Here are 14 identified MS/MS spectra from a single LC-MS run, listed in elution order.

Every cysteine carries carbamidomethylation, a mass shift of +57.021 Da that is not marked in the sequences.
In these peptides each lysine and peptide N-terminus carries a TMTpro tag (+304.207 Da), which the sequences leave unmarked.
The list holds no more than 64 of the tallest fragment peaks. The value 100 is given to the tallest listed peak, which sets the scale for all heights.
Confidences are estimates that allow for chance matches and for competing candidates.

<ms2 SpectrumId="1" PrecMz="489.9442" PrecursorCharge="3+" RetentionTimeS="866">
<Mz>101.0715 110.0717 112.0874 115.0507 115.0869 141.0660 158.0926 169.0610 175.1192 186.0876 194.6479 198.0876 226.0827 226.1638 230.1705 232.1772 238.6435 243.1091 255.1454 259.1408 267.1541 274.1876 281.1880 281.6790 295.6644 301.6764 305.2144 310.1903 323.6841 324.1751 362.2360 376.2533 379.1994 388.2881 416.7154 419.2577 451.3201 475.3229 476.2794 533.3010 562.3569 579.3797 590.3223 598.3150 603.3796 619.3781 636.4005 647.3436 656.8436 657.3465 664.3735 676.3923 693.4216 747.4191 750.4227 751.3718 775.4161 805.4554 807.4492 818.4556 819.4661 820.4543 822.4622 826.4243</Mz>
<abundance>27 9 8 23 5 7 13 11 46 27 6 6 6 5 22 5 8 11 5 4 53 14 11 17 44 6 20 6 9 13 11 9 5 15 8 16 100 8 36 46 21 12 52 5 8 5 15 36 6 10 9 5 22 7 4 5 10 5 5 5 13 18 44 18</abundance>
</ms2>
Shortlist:
* GGGGGGQGGQK, probability 99%
Modified residues: only the fixed ones
Cleavages seen: 10 of 10
Peak annotations: 451.3201 -> y1 | 590.3223 -> b5 | 533.3010 -> b4 | 476.2794 -> b3 | 647.3436 -> b6 | 101.0715 -> imm Q | 693.4216 -> y4 | 562.3569 -> y2-NH3 | 305.2144 -> whole tag | 281.6790 -> y2-NH3++ | 419.2577 -> b2 | 636.4005 -> y3 | 579.3797 -> y2 | 362.2360 -> b1 | 243.1091 -> GGQ internal | 310.1903 -> y3-NH3++ | 619.3781 -> y3-NH3 | 226.1638 -> y1++ | 676.3923 -> y4-NH3

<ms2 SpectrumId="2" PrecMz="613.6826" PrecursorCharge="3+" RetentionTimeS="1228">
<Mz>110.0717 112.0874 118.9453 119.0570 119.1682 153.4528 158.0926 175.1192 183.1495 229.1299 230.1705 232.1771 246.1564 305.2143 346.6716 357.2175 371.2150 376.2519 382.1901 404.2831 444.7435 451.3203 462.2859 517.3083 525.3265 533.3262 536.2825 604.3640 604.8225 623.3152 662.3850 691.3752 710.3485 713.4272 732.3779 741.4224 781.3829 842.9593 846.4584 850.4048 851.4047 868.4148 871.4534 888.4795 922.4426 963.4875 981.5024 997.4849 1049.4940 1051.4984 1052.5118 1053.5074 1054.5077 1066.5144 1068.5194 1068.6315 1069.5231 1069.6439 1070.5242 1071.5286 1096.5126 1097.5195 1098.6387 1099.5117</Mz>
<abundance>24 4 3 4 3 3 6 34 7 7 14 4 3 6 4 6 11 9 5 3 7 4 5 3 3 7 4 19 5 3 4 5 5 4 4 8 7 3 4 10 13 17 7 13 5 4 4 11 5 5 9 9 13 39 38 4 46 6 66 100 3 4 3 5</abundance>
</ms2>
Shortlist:
* VEAHPIPEHPRPR, probability 99%
Modified residues: only the fixed ones
Cleavages seen: 8 of 12
Peak annotations: 175.1192 -> y1 | 110.0717 -> imm H | 604.3640 -> b3 | 888.4795 -> y7 | 371.2150 -> b4++ | 741.4224 -> b4 | 533.3262 -> b2 | 444.7435 -> y7++ | 871.4534 -> y7-NH3 | 158.0926 -> y1-NH3 | 305.2143 -> whole tag | 112.0874 -> imm R-NH3 | 713.4272 -> a4 | 662.3850 -> y5 | 525.3265 -> y4 | 404.2831 -> b1
Apparently also in the isolation window: ACSSASIAR, 2+, precursor 613.83. Ions: 246.1564 -> y2 | 517.3083 -> y5 | 536.2825 -> b2 | 623.3152 -> b3 | 691.3752 -> y7 | 710.3485 -> b4 | 781.3829 -> b5 | 851.4047 -> y8 | 868.4148 -> b6 | 981.5024 -> b7

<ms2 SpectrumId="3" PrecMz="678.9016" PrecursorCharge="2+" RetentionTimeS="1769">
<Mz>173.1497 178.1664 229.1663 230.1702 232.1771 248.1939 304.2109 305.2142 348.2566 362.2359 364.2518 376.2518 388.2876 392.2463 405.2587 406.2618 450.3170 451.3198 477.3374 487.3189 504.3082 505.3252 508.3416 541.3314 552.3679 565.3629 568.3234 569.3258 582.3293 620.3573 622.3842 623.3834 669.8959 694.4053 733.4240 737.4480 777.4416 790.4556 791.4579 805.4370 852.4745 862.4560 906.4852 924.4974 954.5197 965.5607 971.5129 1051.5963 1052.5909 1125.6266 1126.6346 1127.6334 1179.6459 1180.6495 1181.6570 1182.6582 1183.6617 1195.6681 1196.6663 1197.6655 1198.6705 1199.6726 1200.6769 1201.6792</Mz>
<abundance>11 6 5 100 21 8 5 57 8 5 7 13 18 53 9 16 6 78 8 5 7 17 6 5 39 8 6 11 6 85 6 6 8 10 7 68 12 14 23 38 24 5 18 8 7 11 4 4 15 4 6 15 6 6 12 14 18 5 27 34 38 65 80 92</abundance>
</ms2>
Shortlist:
* SIDGQTK, probability 95%
Modified residues: only the fixed ones
Cleavages seen: 5 of 6
Peak annotations: 620.3573 -> b3 | 451.3198 -> y1 | 737.4480 -> y4 | 305.2142 -> whole tag | 392.2463 -> b1 | 552.3679 -> y2 | 805.4370 -> b5 | 852.4745 -> y5 | 906.4852 -> b6 | 505.3252 -> b2 | 777.4416 -> a5 | 965.5607 -> y6 | 669.8959 -> precursor-H2O++ | 477.3374 -> a2 | 364.2518 -> a1 | 487.3189 -> b2-H2O

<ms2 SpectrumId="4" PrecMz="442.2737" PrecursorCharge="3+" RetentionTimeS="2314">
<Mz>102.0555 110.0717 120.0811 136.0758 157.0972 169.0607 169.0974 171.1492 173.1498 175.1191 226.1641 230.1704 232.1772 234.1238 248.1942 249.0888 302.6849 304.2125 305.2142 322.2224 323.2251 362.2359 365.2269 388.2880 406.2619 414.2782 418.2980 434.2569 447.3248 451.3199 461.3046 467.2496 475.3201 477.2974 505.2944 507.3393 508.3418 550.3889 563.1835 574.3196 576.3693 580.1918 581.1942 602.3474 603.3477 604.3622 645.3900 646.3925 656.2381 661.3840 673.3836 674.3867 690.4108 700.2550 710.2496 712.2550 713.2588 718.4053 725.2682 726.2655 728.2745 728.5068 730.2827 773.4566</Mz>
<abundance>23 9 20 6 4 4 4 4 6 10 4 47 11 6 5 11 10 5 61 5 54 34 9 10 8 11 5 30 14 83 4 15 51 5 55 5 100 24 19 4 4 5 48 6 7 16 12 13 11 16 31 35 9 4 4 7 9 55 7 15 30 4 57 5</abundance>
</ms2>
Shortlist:
* GIEGGVGK, probability 99%
Modified residues: only the fixed ones
Cleavages seen: 7 of 7
Peak annotations: 508.3418 -> y2 | 451.3199 -> y1 | 305.2142 -> whole tag | 718.4053 -> b5 | 475.3201 -> b2 | 362.2359 -> b1 | 102.0555 -> imm E | 661.3840 -> b4 | 604.3622 -> b3 | 447.3248 -> a2 | 690.4108 -> a5 | 304.2125 -> y3++ | 226.1641 -> y1++ | 576.3693 -> a3

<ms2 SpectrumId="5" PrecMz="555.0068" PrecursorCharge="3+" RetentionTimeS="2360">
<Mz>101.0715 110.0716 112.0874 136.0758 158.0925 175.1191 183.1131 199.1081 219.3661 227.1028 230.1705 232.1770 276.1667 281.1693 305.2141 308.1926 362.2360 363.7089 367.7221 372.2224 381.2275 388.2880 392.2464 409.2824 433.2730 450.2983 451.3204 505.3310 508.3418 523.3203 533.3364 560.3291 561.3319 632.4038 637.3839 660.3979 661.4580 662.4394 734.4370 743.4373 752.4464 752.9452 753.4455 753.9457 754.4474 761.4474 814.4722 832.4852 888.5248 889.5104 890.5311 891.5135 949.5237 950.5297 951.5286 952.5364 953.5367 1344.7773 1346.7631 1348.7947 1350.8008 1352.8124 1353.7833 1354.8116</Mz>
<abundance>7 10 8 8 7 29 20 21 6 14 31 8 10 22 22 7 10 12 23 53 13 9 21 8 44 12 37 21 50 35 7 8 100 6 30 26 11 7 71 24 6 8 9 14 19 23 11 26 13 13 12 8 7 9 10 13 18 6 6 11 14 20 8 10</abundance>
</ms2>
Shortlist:
* SIPEDRPLK, probability 90%
Modified residues: only the fixed ones
Cleavages seen: 5 of 8
Peak annotations: 451.3204 -> y1 | 305.2141 -> whole tag | 392.2464 -> b1 | 505.3310 -> b2 | 661.4580 -> y3 | 112.0874 -> imm R-NH3 | 409.2824 -> y4++
Apparently also in the isolation window: GAQVTAVPEGK, 3+, precursor 555.67. Ions: 433.2730 -> b2 | 508.3418 -> y2 | 561.3319 -> b3 | 637.3839 -> y3 | 660.3979 -> b4 | 734.4370 -> y4 | 761.4474 -> b5 | 832.4852 -> b6

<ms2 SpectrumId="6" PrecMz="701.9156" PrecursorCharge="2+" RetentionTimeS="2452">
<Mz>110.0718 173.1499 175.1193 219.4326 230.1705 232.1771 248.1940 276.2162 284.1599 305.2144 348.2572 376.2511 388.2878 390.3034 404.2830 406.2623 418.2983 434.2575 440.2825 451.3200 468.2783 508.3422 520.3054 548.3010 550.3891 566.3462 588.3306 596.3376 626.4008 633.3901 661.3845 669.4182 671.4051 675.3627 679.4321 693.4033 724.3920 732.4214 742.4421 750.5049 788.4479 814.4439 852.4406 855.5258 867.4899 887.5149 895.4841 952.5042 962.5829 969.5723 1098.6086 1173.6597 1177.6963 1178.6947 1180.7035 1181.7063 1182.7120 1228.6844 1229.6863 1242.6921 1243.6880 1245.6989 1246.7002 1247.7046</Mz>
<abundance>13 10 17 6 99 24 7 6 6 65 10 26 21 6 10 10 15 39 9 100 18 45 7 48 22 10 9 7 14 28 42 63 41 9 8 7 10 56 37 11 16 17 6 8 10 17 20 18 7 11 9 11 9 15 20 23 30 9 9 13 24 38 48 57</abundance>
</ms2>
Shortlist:
* ENIAYGK, probability 99%
Modified residues: only the fixed ones
Cleavages seen: 6 of 6
Peak annotations: 451.3200 -> y1 | 305.2144 -> whole tag | 732.4214 -> b4 | 548.3010 -> b2 | 508.3422 -> y2 | 661.3845 -> b3 | 671.4051 -> y3 | 434.2575 -> b1 | 742.4421 -> y4 | 633.3901 -> a3 | 895.4841 -> b5 | 952.5042 -> b6 | 969.5723 -> y6 | 406.2623 -> a1 | 867.4899 -> a5 | 855.5258 -> y5 | 693.4033 -> precursor-NH3++ | 520.3054 -> a2

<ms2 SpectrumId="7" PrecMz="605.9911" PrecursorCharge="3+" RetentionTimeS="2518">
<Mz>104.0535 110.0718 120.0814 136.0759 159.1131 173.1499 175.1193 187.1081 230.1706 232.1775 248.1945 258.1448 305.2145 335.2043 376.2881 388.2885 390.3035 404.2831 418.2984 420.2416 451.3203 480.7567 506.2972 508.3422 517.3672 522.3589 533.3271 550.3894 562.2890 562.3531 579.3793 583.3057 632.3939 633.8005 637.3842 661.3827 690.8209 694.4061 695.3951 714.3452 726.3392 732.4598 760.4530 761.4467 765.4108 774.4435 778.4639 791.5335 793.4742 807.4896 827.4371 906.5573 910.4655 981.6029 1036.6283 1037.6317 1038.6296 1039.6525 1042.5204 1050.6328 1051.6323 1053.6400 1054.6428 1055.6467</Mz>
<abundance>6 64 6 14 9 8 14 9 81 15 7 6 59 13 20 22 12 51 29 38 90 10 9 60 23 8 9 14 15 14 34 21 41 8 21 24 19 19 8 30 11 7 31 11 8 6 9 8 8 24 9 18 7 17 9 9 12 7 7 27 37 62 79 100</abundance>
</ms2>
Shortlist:
* DYMLTNHEGK, probability 99%
Modified residues: only the fixed ones
Cleavages seen: 8 of 9
Peak annotations: 451.3203 -> y1 | 110.0718 -> imm H | 508.3422 -> y2 | 305.2145 -> whole tag | 420.2416 -> b1 | 714.3452 -> b3 | 583.3057 -> b2 | 637.3842 -> y3 | 136.0759 -> imm Y | 827.4371 -> b4 | 1042.5204 -> b6 | 910.4655 -> b5-H2O | 774.4435 -> y4 | 104.0535 -> imm M

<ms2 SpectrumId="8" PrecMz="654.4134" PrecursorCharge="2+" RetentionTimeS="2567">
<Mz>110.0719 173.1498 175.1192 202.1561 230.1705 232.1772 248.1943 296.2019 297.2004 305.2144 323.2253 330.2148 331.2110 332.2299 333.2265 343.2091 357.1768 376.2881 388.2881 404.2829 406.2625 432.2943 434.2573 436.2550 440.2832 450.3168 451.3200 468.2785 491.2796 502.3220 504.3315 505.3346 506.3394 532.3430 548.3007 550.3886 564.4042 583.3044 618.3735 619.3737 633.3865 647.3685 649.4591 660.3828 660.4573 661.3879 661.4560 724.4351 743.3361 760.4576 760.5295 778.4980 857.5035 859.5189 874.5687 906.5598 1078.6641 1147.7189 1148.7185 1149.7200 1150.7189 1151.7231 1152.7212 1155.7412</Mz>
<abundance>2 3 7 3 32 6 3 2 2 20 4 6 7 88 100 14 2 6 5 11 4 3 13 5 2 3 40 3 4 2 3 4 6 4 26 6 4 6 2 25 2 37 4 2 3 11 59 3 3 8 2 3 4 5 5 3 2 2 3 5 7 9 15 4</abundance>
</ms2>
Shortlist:
* EGGVPLK, probability 99%
Modified residues: only the fixed ones
Cleavages seen: 6 of 6
Peak annotations: 661.4560 -> y3 | 451.3200 -> y1 | 647.3685 -> b4 | 548.3007 -> b3 | 619.3737 -> a4 | 305.2144 -> whole tag | 434.2573 -> b1 | 874.5687 -> y6 | 564.4042 -> y2 | 857.5035 -> b6 | 406.2625 -> a1 | 491.2796 -> b2 | 760.5295 -> y4

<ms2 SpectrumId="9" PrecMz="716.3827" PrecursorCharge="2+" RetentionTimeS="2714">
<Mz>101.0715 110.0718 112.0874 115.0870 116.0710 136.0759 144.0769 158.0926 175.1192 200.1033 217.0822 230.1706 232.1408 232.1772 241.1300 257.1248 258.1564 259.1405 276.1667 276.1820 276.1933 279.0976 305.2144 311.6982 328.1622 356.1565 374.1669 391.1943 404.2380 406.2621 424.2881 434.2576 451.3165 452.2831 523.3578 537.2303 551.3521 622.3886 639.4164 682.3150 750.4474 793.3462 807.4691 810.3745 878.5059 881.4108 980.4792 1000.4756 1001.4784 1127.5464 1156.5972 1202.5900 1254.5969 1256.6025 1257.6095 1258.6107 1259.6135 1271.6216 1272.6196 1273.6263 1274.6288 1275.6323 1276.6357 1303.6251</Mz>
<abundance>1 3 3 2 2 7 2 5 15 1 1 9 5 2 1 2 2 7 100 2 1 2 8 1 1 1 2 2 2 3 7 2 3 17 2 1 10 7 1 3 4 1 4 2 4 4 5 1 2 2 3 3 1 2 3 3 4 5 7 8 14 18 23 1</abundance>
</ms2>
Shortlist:
* FVAQGAYDTR, probability 99%
Modified residues: only the fixed ones
Cleavages seen: 9 of 9
Peak annotations: 276.1667 -> y2 | 452.2831 -> b1 | 175.1192 -> y1 | 551.3521 -> b2 | 305.2144 -> whole tag | 622.3886 -> b3 | 424.2881 -> a1 | 259.1405 -> y2-NH3 | 136.0759 -> imm Y | 158.0926 -> y1-NH3 | 980.4792 -> y9 | 881.4108 -> y8 | 750.4474 -> b4 | 878.5059 -> b6 | 807.4691 -> b5 | 682.3150 -> y6 | 1156.5972 -> b8 | 112.0874 -> imm R-NH3 | 374.1669 -> y3-NH3 | 523.3578 -> a2 | 258.1564 -> y2-H2O | 391.1943 -> y3 | 257.1248 -> AQG internal | 810.3745 -> y7 | 279.0976 -> YD internal | 537.2303 -> y4-NH3 | 793.3462 -> y7-NH3 | 200.1033 -> AQ internal | 328.1622 -> AQGA internal | 101.0715 -> imm Q | 217.0822 -> DT internal

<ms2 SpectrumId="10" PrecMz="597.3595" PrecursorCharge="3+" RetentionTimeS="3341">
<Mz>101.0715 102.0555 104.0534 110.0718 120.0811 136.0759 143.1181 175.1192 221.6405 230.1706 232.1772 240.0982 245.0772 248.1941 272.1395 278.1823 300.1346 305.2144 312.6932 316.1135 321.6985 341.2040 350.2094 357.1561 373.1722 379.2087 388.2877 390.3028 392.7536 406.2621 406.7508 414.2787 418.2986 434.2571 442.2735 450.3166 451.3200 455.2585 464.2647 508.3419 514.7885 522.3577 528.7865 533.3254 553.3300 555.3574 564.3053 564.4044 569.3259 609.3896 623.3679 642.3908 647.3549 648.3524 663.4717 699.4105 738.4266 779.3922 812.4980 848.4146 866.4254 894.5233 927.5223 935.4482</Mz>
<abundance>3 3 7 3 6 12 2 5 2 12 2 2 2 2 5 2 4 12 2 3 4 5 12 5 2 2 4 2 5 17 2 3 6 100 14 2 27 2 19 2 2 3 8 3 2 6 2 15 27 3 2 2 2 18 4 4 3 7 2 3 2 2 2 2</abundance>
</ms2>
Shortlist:
* HLSGLDEAVIK, probability 99%
Modified residues: only the fixed ones
Cleavages seen: 10 of 10
Peak annotations: 451.3200 -> y1 | 464.2647 -> b6++ | 564.4044 -> y2 | 442.2735 -> b1 | 350.2094 -> b4++ | 305.2144 -> whole tag | 528.7865 -> b7++ | 555.3574 -> b2 | 341.2040 -> b4-H2O++ | 321.6985 -> b3++ | 663.4717 -> y3 | 699.4105 -> b4 | 102.0555 -> imm E | 110.0718 -> imm H | 414.2787 -> a1 | 316.1135 -> DEA internal | 455.2585 -> b6-H2O++ | 406.7508 -> b5++ | 642.3908 -> b3 | 564.3053 -> b8++ | 312.6932 -> b3-H2O++ | 221.6405 -> b1++ | 927.5223 -> b6 | 812.4980 -> b5 | 278.1823 -> b2++ | 373.1722 -> SGLD internal

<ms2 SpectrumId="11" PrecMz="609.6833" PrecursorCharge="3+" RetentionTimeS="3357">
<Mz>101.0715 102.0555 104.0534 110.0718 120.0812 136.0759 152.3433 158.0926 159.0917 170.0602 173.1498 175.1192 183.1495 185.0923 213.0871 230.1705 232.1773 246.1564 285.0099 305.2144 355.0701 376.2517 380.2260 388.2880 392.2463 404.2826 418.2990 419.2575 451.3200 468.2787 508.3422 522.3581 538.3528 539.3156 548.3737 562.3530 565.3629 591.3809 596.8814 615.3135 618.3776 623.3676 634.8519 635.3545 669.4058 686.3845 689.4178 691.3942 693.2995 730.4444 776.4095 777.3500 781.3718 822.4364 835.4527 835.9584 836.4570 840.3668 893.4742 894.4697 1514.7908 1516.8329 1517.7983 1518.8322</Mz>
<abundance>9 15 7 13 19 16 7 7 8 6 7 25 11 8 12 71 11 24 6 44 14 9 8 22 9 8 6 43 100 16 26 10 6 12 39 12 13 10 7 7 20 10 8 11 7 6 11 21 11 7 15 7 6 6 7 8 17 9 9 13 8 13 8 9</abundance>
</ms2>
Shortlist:
* AKIEAAMEEAR, probability 90%
Modified residues: only the fixed ones
Cleavages seen: 5 of 10
Peak annotations: 305.2144 -> whole tag | 175.1192 -> y1 | 246.1564 -> y2 | 102.0555 -> imm E | 376.2517 -> b1 | 777.3500 -> y7 | 158.0926 -> y1-NH3 | 596.8814 -> b6++ | 104.0534 -> imm M

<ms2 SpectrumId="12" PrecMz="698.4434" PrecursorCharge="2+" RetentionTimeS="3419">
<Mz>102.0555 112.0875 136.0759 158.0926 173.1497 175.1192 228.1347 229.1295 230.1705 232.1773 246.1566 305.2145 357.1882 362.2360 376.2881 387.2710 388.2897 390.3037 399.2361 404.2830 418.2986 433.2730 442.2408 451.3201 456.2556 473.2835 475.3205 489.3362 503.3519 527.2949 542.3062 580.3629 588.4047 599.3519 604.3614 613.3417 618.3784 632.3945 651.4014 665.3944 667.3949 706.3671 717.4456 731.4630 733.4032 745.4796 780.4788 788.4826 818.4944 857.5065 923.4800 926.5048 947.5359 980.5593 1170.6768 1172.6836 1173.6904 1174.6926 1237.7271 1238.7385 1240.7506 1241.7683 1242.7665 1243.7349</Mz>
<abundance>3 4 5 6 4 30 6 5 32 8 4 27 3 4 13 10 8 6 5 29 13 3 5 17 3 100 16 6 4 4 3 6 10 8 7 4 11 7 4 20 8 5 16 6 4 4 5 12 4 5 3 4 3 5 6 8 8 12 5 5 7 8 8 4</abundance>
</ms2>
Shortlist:
* VVELAEK, probability 90%
Modified residues: only the fixed ones
Cleavages seen: 6 of 6
Peak annotations: 404.2830 -> b1 | 305.2145 -> whole tag | 451.3201 -> y1 | 376.2881 -> a1 | 632.3945 -> b3 | 580.3629 -> y2 | 745.4796 -> b4 | 503.3519 -> b2 | 651.4014 -> y3 | 102.0555 -> imm E
Apparently also in the isolation window: LAELSEK, 2+, precursor 699.43. Ions: 489.3362 -> b2 | 618.3784 -> b3 | 667.3949 -> y3 | 731.4630 -> b4 | 780.4788 -> y4 | 818.4944 -> b5 | 947.5359 -> b6 | 980.5593 -> y6

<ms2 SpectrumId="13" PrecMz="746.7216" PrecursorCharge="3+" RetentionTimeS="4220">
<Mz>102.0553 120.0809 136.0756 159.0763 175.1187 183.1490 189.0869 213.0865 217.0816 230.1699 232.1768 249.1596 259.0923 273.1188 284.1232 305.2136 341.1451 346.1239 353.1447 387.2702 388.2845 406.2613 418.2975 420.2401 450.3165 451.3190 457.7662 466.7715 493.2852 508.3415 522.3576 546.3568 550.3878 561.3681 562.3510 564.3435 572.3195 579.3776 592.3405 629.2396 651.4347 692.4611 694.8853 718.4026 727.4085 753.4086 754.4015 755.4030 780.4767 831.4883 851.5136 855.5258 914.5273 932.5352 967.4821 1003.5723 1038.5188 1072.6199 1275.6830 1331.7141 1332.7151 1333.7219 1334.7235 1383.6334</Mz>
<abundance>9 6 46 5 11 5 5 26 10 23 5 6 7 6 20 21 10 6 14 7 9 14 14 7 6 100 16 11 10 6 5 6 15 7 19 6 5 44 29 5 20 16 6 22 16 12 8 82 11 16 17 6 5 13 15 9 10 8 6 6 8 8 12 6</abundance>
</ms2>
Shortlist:
* TWYPDASEEYIQK, probability 99%
Modified residues: only the fixed ones
Cleavages seen: 9 of 12
Peak annotations: 451.3190 -> y1 | 755.4030 -> b3 | 136.0756 -> imm Y | 579.3776 -> y2 | 592.3405 -> b2 | 213.0865 -> PD internal | 305.2136 -> whole tag | 284.1232 -> PDA internal | 562.3510 -> y2-NH3 | 692.4611 -> y3 | 727.4085 -> a3 | 967.4821 -> b5 | 406.2613 -> b1 | 217.0816 -> SE internal | 1038.5188 -> b6 | 102.0553 -> imm E | 259.0923 -> EE internal | 561.3681 -> y2-H2O | 1383.6334 -> b9 | 855.5258 -> y4 | 564.3435 -> a2 | 346.1239 -> SEE internal | 159.0763 -> AS internal | 629.2396 -> PDASEE internal | 189.0869 -> SE-CO internal
Apparently also in the isolation window: IQGDLTATGNIAETVK, 3+, precursor 747.10. Ions: 546.3568 -> b2 | 550.3878 -> y2 | 651.4347 -> y3 | 718.4026 -> b4 | 780.4767 -> y4 | 831.4883 -> b5 | 851.5136 -> y5 | 932.5352 -> b6 | 1003.5723 -> b7 | 1275.6830 -> b10

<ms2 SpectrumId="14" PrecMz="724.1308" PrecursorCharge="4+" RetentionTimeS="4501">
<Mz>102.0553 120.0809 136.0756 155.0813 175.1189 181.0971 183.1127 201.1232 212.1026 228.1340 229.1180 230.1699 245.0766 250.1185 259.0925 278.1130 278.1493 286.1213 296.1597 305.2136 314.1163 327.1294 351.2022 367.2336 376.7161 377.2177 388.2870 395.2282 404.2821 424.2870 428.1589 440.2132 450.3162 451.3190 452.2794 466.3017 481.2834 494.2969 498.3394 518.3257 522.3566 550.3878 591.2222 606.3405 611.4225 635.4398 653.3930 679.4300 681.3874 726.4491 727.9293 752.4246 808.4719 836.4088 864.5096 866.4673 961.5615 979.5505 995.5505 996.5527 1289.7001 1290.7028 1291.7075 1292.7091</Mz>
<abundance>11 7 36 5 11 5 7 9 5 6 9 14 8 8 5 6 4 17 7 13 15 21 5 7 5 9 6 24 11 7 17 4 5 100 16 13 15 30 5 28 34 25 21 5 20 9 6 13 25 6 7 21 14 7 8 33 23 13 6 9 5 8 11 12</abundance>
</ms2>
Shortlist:
* VNYANISTNNYALDEVEEVK, probability 99%
Modified residues: only the fixed ones
Cleavages seen: 10 of 19
Peak annotations: 451.3190 -> y1 | 136.0756 -> imm Y | 866.4673 -> b5 | 518.3257 -> b2 | 681.3874 -> b3 | 550.3878 -> y2 | 752.4246 -> b4 | 808.4719 -> y4 | 979.5505 -> b6 | 679.4300 -> y3 | 305.2136 -> whole tag | 404.2821 -> b1 | 102.0553 -> imm E | 653.3930 -> a3
Apparently also in the isolation window: FPGDDIPIIR, 2+, precursor 723.92. Ions: 175.1189 -> y1 | 498.3394 -> y4 | 611.4225 -> y5 | 726.4491 -> y6 | 836.4088 -> b5 | 995.5505 -> y9

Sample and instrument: The sample was taken from Arabidopsis thaliana. Experimental condition: material: seedlings; medium: MS solid medium. Protease for the digest: trypsin. Precursors were fragmented using HCD; instrument: Q Exactive HF.